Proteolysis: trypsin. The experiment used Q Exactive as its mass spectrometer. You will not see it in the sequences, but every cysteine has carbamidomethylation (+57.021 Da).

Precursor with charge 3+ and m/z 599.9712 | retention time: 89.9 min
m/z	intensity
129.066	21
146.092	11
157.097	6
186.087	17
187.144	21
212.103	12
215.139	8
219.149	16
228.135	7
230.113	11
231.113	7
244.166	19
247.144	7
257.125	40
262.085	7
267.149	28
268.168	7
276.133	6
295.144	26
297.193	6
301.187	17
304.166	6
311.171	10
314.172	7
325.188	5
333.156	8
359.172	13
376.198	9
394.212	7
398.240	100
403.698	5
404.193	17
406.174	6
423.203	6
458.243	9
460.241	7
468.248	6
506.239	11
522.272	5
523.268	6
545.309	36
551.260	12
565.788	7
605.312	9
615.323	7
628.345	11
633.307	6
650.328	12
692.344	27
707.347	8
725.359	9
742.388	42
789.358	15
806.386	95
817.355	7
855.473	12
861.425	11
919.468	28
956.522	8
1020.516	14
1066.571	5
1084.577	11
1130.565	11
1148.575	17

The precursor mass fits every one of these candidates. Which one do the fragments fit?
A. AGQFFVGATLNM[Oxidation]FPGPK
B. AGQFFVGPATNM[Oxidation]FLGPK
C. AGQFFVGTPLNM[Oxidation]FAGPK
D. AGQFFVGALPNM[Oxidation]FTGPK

Selected: A, AGQFFVGATLNM[Oxidation]FPGPK. Per candidate, the matched b and y ions number 17 for A, 9 for B, 9 for C and 10 for D.

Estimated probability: 95%
Marked peaks:
ion	m/z
b2+	129.066
internal VG	157.097
internal GQ	186.087
internal TL-CO	187.144
internal GAT-H2O	212.103
internal TL	215.139
internal FV-CO	219.149
internal LN	228.135
internal GAT	230.113
y2+	244.166
internal FV	247.144
b3+	257.125
internal NM[Oxidation]	262.085
internal FF-CO	267.149
internal QF	276.133
internal FF	295.144
y3+	301.187
internal FVG	304.166
internal GQF	333.156
a4+	376.198
internal FFV	394.212
y4+	398.240
y7++	403.698
b4+	404.193
internal QFF	423.203
y8++	460.241
internal QFFV	522.272
a5+	523.268
y5+	545.309
b5+	551.260
y11-H2O++	565.788
y12-H2O++	615.323
y6-CH4SO+	628.345
b6-NH3+	633.307
b6+	650.328
y6+	692.344
b7+	707.347
y7-CH4SO+	742.388
y7-NH3+	789.358
y7+	806.386
y8-CH4SO+	855.473
b9-H2O+	861.425
y8+	919.468
y9-CH4SO+	956.522
y9+	1020.516
y11-CH4SO+	1084.577
y11-H2O+	1130.565
y11+	1148.575